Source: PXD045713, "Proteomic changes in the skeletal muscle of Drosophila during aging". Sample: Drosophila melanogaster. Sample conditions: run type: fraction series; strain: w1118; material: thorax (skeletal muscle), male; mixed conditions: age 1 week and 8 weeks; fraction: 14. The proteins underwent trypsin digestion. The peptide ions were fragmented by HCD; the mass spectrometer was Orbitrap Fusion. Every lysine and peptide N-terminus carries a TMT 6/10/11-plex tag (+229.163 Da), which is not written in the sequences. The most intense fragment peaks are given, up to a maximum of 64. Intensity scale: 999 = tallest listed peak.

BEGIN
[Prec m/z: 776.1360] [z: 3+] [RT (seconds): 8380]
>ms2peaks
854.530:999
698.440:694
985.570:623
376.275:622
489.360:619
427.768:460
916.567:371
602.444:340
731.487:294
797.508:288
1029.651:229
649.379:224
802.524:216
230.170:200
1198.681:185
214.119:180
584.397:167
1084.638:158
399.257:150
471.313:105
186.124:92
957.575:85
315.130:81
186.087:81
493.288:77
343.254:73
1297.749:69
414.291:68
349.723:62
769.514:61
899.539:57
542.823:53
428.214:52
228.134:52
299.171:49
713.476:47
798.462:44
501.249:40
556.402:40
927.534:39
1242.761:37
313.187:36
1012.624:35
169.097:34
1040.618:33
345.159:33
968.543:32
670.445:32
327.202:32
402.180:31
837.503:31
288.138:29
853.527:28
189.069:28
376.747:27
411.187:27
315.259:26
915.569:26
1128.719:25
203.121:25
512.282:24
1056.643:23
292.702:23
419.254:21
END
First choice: LAGLNVGMVNVINAEIIK
How sure: 99%
Monoisotopic mass: 2325.3860 Da | Error: +0.1 ppm | Backbone bonds with an ion: 17 of 17 | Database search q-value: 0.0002 | Protein: Protein Gawky (gw, Q8SY33) | Protein positions: 532-549 | Organism: Drosophila melanogaster | Neutral mass: 2325.386 Da
Assignments: internal NA 186.087, internal NV-CO 186.124, internal GM 189.069, internal NV 214.119, internal LN 228.134, whole tag 230.170, internal VGM 288.138, internal INA 299.171, internal VNV 313.187, internal NAE 315.130, a1 315.259, internal LNV 327.202, b1 343.254, internal MVN 345.159, y1 376.275, internal NVGM 402.180, b2 414.291, internal INAE 428.214, b3 471.313, y2 489.360, a4 556.402, b4 584.397, y3 602.444, a5 670.445, b5 698.440, y4-H2O 713.476, y4 731.487, a6 769.514, b6 797.508, y5 802.524, b7-NH3 837.503, b7 854.530, y6-NH3 899.539, y6 916.567, a8 957.575, b8-NH3 968.543, b8 985.570, y7-NH3 1012.624, y7 1029.651, a9 1056.643, b9 1084.638, y8 1128.719, b10 1198.681, y9 1242.761, b11 1297.749